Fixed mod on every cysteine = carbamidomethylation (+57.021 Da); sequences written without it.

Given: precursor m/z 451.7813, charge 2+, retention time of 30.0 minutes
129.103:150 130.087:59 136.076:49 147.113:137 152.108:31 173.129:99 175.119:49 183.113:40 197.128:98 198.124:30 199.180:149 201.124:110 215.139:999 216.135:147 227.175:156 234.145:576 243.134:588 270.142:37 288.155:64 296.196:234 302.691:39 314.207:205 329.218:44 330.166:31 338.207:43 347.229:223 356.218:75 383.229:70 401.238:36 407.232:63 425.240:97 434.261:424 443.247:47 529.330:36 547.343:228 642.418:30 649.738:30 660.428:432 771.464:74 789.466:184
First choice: LELLSLSK [medium] / LEILSISK [very low]
Mass alone cannot separate the I and L versions.
Neutral mass: 901.548 Da
Labelled peaks, taking the likeliest candidate:
129.103 150 y1-H2O
130.087 59 y1-NH3
136.076 49 ?
147.113 137 y1
152.108 31 ?
173.129 99 internal-LS-CO
175.119 49 ?
183.113 40 internal-LS-H2O
197.128 98 ?
198.124 30 ?
199.180 149 internal-LL-CO
201.124 110 internal-LS
215.139 999 a2
216.135 147 y2-H2O
227.175 156 internal-LL
234.145 576 y2
243.134 588 b2
270.142 37 internal-SLS-H2O
288.155 64 internal-SLS
296.196 234 internal-LLS-H2O
302.691 39 ?
314.207 205 internal-LLS
329.218 44 y3-H2O
330.166 31 ?
338.207 43 b3-H2O
347.229 223 y3
356.218 75 b3
383.229 70 ?
401.238 36 internal-LSLS
407.232 63 ?
425.240 97 ?
434.261 424 y4
443.247 47 internal-ELLS
529.330 36 y5-H2O
547.343 228 y5
642.418 30 y6-H2O
649.738 30 ?
660.428 432 y6
771.464 74 y7-H2O
789.466 184 y7

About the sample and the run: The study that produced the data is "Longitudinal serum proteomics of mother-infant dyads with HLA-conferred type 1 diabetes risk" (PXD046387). Origin (species): Homo sapiens. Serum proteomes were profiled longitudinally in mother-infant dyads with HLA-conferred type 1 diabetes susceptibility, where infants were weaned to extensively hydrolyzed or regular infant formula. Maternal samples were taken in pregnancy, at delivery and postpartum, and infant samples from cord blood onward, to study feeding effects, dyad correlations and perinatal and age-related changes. Protein cleavage by trypsin. Fragmentation by HCD; spectra measured on Q Exactive HF.